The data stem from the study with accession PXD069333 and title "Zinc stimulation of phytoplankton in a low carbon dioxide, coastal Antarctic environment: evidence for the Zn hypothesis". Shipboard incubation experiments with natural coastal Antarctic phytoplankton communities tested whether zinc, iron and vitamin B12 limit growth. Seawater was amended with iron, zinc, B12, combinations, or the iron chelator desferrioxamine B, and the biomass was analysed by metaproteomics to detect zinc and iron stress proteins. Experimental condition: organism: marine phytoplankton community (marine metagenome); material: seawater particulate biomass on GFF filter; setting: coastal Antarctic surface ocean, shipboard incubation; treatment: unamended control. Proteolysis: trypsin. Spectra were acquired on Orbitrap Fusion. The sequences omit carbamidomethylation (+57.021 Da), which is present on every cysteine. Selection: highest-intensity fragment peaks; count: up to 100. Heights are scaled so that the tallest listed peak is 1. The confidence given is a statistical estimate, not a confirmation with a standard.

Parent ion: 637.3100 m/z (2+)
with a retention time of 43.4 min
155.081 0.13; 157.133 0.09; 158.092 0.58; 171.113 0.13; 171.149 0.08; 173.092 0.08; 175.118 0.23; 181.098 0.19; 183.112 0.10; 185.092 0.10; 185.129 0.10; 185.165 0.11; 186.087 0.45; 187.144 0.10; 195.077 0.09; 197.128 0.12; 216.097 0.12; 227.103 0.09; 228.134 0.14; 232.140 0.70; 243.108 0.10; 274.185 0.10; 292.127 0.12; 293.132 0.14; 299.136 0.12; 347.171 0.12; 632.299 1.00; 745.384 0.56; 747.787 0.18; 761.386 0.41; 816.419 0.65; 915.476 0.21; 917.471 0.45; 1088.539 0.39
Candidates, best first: {"NAGNTALGVEDGR": "99%"}
Modified residues: none
Molecular formula: C50H84N18O21
Monoisotopic mass: 1272.6058 Da
Precursor error: -0.3 ppm
Matched intensity: 71%
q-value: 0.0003
Residues whose order the peaks leave open: N1-A2, G8-E10
Fragment annotation: 175.12 [y1+], 232.14 [y2+], 347.17 [y3+], 632.30 [y6+], 745.38 [y7+], 816.42 [y8+], 917.47 [y9+], 1088.54 [y11+], 186.09 [b2+], 243.11 [b3+], 158.09 [a2+], 155.08 [internal-TA-H2O], 157.13 [internal-AL-CO], 171.11 [internal-LG], 173.09 [internal-TA], 185.13 [internal-AL], 216.10 [internal-NT]